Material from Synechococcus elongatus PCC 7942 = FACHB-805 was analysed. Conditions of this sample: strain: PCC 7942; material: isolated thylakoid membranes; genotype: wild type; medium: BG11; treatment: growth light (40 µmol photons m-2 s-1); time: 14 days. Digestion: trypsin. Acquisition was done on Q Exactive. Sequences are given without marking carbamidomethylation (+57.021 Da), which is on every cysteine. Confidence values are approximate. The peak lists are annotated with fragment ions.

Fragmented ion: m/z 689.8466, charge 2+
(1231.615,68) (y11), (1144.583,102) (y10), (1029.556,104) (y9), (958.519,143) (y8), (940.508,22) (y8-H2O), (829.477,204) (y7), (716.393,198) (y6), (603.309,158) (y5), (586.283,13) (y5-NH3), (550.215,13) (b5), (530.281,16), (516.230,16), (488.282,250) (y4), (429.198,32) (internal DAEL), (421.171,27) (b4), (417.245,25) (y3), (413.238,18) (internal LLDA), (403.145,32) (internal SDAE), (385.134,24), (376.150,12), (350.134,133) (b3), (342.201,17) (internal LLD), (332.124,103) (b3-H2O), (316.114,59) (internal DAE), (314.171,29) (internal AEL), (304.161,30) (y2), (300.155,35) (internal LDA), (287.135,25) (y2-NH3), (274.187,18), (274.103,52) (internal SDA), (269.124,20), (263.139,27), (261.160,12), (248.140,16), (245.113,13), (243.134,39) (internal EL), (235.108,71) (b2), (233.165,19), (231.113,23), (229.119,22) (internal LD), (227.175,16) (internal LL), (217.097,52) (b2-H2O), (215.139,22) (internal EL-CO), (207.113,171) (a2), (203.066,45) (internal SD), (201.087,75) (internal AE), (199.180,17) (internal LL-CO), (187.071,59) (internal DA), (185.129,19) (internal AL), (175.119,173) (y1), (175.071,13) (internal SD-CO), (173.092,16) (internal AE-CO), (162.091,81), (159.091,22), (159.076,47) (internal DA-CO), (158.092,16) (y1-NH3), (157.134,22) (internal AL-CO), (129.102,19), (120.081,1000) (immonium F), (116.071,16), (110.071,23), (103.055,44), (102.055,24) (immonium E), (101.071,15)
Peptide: FSDAELLDALER
Probability: 99%
Modified residues: none; Formula: C60H95N15O22; Calculated monoisotopic mass: 1377.6776 Da; Precursor mass error: +0.8 ppm; Intensity explained: 90%; Cleavages seen: 11 of 11; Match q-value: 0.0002; Stretches of unproven order: none